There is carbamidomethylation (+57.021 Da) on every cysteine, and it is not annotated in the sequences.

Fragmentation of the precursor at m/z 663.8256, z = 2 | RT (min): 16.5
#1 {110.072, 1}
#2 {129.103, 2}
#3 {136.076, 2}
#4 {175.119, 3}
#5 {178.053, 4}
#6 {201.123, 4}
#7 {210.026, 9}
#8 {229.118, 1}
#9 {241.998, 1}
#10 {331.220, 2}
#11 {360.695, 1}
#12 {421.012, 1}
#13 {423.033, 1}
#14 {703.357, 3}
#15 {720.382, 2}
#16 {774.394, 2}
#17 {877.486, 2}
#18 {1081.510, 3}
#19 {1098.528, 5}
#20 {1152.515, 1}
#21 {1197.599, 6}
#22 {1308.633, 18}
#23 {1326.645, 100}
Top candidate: EVSGYAPYERR [99%]
PTMs: none
Precursor error: +0.2 ppm
Bond coverage: 5 of 10
Protein match: 60S ribosomal protein L36 (ACA1_088670, L8GUM9)
Position in protein: 87-97
Neutral mass: 1325.637 Da
Stretches of unproven order: S3-A6, P7-E9
Peak annotations: 1326.645 = precursor; 1197.599 = y10; 1098.528 = y9; 201.123 = a2; 1081.510 = y9-NH3; 175.119 = y1; 703.357 = y5-NH3; 331.220 = y2; 774.394 = y6-NH3; 720.382 = y5; 136.076 = Imm-Y; 1152.515 = b10; 360.695 = y5(2+); 229.118 = b2

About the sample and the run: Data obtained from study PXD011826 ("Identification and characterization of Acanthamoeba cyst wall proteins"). Organism of origin: Acanthamoeba castellanii str. Neff. Conditions of this sample: strain: Neff; material: purified mature cyst walls. The proteins had been digested by trypsin.